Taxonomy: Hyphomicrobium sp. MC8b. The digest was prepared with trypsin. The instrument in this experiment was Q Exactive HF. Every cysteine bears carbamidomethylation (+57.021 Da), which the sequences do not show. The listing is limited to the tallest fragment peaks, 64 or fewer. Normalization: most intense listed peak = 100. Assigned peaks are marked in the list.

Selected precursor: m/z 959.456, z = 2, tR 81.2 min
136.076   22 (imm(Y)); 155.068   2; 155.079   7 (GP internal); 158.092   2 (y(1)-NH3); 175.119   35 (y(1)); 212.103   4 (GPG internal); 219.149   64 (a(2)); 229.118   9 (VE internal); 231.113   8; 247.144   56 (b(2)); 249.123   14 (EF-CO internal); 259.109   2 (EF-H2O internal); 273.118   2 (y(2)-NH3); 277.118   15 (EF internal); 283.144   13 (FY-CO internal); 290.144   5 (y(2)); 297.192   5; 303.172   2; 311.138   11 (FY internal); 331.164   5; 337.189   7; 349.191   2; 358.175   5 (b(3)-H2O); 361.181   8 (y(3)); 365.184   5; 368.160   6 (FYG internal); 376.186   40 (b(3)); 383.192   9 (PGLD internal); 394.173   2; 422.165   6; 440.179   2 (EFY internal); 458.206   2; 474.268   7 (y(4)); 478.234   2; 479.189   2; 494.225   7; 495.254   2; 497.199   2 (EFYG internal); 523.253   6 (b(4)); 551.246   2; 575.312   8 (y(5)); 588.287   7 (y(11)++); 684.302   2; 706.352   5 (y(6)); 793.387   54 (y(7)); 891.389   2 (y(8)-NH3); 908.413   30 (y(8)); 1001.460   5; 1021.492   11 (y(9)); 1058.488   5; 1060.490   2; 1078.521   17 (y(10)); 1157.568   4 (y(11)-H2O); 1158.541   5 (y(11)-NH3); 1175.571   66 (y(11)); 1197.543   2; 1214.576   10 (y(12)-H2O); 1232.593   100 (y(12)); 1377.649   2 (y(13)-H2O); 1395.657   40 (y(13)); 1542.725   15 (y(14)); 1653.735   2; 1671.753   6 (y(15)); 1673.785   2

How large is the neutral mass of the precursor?
M = (m/z − 1.00728) × 2 = 1916.897 Da.

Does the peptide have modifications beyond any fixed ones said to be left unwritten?
Nope.

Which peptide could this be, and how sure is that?
FVEFYGPGLDSMTLADR (0.99)

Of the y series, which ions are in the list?
y1, y2, y3, y4, y5, y6, y7, y8, y9, y10, y11, y12, y13, y14 and y15.

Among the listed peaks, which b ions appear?
b2, b3 and b4.